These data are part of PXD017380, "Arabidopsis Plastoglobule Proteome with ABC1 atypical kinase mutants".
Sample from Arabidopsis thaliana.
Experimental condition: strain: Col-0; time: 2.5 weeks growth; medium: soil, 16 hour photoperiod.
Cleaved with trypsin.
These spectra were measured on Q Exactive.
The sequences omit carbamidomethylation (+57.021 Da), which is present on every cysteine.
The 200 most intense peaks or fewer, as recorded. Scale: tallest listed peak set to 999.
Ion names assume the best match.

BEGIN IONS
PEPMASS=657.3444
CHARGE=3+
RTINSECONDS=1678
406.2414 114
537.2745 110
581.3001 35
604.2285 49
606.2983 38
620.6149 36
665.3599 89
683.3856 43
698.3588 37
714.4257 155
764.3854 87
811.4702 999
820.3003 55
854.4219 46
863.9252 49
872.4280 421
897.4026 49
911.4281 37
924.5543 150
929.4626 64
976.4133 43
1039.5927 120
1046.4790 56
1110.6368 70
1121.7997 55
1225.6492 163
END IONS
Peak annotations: y7²⁺ = 406.2414 | internal PPQVD = 537.2745 | y6 = 714.4257 | y14²⁺ = 764.3854 | y7 = 811.4702 | y16-NH3²⁺ = 863.9252 | y16²⁺ = 872.4280 | y8 = 924.5543 | y9 = 1039.5927 | b10 = 1046.4790 | y10 = 1110.6368 | y11 = 1225.6492
Best hit: ILSESSQDADLPPQVDKK (very likely, 90%)
Mods: none
Elemental formula: C84H140N22O32
Theoretical neutral mass: 1969.0004 Da
Precursor mass error: +5.6 ppm
Observed mass: 1969.011 Da